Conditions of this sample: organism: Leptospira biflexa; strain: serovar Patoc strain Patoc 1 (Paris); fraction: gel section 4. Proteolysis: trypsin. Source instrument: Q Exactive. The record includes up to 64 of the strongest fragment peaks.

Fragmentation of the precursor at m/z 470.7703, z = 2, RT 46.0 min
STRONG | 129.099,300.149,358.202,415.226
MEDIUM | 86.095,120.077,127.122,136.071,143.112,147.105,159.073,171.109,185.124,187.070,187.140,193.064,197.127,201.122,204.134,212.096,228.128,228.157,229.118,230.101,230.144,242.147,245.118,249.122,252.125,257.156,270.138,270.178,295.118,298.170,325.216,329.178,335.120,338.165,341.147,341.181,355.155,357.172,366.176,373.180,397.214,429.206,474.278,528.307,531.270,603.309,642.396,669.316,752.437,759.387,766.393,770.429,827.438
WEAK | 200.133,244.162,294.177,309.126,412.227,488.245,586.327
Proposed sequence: IGELIGPGGK [99%]
PTMs: none
Calculated monoisotopic mass: 939.5389 Da
Precursor error: -13.7 ppm
Explained intensity: 30%
Bonds covered: 7 of 9
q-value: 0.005
Interpreted peaks: 204.134 (y2 +GK) | 358.202 (y4 +PG) | 415.226 (y5 +G) | 528.307 (y6 +I) | 770.429 (y8 +EL) | 827.438 (y9 +G) | 171.109 (b2 +IG) | 300.149 (b3 +E) | 341.181 (y4-NH3) | 86.095 (immonium L/I)